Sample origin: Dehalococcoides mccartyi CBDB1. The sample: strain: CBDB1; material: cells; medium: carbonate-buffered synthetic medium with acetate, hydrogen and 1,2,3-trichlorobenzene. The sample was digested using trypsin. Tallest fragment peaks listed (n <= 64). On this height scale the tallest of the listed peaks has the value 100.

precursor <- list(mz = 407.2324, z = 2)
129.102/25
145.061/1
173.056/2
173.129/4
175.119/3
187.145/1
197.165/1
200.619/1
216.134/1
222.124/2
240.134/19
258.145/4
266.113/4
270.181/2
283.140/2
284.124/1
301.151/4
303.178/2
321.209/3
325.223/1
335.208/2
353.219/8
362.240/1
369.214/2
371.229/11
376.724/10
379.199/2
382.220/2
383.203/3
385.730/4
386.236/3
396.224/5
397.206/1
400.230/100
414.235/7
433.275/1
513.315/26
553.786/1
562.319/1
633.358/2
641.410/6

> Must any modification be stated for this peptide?
Yes. To be listed: carbamylation on the N-terminus.

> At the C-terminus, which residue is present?
That is arginine (R).

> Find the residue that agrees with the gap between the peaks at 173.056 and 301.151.
The peaks are 128.095 apart, matching lysine (K) with residue mass 128.095.

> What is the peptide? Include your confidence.
(+43.01)-EKIPAGR
Posterior probability: 85%

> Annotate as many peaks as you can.
145.061 -> a1 | 173.056 -> b1 | 175.119 -> y1 | 200.619 -> y4++ | 283.140 -> b2-H2O | 284.124 -> b2-NH3 | 301.151 -> b2 | 303.178 -> y3 | 321.209 -> y6++ | 382.220 -> y4-H2O | 383.203 -> y4-NH3 | 386.236 -> a3 | 396.224 -> b3-H2O | 397.206 -> b3-NH3 | 400.230 -> y4 | 414.235 -> b3 | 513.315 -> y5 | 641.410 -> y6